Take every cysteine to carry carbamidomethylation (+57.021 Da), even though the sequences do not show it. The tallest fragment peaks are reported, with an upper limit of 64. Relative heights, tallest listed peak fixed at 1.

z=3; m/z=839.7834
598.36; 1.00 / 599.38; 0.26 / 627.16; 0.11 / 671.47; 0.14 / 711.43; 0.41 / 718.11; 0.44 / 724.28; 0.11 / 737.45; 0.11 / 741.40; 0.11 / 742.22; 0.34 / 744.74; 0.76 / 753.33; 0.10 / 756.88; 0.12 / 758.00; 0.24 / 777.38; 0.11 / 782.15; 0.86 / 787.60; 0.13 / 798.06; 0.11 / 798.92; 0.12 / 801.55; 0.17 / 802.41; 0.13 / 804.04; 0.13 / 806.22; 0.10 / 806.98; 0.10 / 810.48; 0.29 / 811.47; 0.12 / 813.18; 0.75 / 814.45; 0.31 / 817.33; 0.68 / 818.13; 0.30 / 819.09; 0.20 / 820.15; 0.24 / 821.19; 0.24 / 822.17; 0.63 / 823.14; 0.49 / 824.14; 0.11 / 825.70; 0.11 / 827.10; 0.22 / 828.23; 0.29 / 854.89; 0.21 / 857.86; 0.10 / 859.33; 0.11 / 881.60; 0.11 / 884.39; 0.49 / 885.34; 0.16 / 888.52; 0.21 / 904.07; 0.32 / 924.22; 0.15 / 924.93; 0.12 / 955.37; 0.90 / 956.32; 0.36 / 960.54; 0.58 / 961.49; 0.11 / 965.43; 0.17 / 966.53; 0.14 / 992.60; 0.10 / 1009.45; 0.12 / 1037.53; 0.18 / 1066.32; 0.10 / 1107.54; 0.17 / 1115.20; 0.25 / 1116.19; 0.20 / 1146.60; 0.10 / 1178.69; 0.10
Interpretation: [Acetyl]-ADSAAAAAAAAAQPATVGQAVIPLVNR (confidence 90%)
Molecular formula: C108H181N33O36
Calculated monoisotopic mass: 2516.3347 Da
Share of listed intensity explained: 50%
Backbone bonds with an ion: 11 of 26
Annotation:
  598.36 y5
  599.38 y5 M+1
  711.43 y6
  718.11 y14²⁺
  724.28 b9-H2O
  742.22 b9
  782.15 y15²⁺
  810.48 y7
  811.47 y7 M+1
  817.33 y16²⁺
  881.60 y8
  884.39 b11
  885.34 b11 M+1
  888.52 y18²⁺
  904.07 b21²⁺
  924.22 y19²⁺
  955.37 b12
  956.32 b12 M+1
  960.54 b22²⁺
  992.60 y9-NH3
  1009.45 y9 or b23²⁺
  1066.32 y23²⁺
  1115.20 b25²⁺

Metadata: The sample was digested using trypsin. Acquired with CID fragmentation. Fragments were measured at unit resolution, so match them within 0.5 m/z.